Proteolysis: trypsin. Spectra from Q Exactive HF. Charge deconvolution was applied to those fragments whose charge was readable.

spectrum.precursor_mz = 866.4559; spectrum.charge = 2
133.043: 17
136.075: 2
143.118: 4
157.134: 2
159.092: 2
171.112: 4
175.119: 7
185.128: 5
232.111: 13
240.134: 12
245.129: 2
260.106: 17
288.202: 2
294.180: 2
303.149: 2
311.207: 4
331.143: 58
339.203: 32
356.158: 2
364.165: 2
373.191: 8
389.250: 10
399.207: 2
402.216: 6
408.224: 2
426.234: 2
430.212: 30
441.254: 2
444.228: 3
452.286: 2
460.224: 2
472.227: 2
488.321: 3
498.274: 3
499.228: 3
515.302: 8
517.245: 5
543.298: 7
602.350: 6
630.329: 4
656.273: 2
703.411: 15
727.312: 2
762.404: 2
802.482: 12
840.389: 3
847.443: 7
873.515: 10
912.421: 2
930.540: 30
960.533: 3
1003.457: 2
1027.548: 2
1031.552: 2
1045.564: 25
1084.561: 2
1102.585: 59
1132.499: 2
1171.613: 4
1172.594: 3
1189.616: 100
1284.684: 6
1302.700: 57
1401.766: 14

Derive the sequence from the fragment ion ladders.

Charge 2+ and m/z 866.4559 put the neutral mass of the precursor at 1730.897 Da.

y series, read from the C-terminus, beginning at water plus a proton (19.018):
y1 175.119: +156.101 = R
y2 288.202: +113.083 = L/I
y3 389.250: +101.048 = T
y4 488.321: +99.071 = V
y6 703.411: +215.090 = tentatively N + T, or Q + S, order unknown
y7 802.482: +99.071 = V
y8 873.515: +71.033 = A
y9 930.540: +57.025 = G
y10 1045.564: +115.024 = a gap consistent with D
y11 1102.585: +57.021 = G
y12 1189.616: +87.031 = S
y13 1302.700: +113.084 = L/I
y14 1401.766: +99.066 = V
From the last y ion to the intact peptide (MH+): 330.14 = a gap, not read here

b-ion ladder, read starting at the N-terminus, from a single proton (1.007):
b2 171.112: +170.105 = tentatively A + V, or G + L/I, order unknown
b3 331.143: +160.031 = C(+57.02)
b4 430.212: +99.069 = V
b5 543.298: +113.086 = L/I
b6 630.329: +87.031 = S

Combined: <170.105>C(cam)VLSG<115.024>GAV<215.090>VTLR. These steps give only the mass of each gap. Each L may be isoleucine.

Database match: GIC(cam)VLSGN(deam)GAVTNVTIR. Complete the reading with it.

170.105: GI, 170.106 by calculation
115.024: N(deam), 115.027 by calculation
215.090: TN, 215.091 by calculation
The peptide's calculated mass is 1730.899 Da.

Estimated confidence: confident, 99%
Assigned peaks: y12 1189.62 | y11 1102.59 | b3 331.14 | y13 1302.70 | y9 930.54 | b4 430.21 | y10 1045.56 | int C(cam)V 260.11 | C(cam) immonium 133.04 | y6 703.41 | y14 1401.77 | int C(cam)V-CO 232.11 | y7 802.48 | y3 389.25 | y8 873.52 | int IC(cam)V 373.19 | a5 515.30 | y1 175.12 | b5 543.30 | y13-H2O 1284.68 | a4 402.22 | a2 143.12 | y12-H2O 1171.61 | b2 171.11 | b6 630.33 | y4 488.32 | y12-NH3 1172.59 | y10-H2O 1027.55 | a3 303.15 | y2 288.20 | int C(cam)VLS 460.22 | b10-H2O 912.42